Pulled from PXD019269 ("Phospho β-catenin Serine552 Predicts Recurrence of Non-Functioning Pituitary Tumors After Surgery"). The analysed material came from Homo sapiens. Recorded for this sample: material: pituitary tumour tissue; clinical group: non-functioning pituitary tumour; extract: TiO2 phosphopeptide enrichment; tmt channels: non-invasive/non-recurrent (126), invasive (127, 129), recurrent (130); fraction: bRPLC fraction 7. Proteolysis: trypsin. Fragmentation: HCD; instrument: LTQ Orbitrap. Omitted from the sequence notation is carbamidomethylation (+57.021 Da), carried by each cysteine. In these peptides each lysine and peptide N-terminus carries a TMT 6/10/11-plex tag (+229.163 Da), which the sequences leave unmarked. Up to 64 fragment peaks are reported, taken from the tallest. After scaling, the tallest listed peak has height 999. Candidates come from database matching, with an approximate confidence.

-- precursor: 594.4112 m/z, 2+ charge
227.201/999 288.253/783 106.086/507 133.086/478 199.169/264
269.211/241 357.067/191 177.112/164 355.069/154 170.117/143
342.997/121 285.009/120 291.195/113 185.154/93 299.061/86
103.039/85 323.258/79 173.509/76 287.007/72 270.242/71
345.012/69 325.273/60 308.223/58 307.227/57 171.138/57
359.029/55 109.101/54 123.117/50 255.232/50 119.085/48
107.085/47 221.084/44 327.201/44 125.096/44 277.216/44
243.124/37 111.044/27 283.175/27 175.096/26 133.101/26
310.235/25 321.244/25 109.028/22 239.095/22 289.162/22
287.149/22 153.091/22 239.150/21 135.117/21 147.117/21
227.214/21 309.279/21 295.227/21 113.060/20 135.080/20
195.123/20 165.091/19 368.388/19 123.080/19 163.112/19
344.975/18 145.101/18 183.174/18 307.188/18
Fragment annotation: -
Best hit: no confident match
Observed mass: 1186.808 Da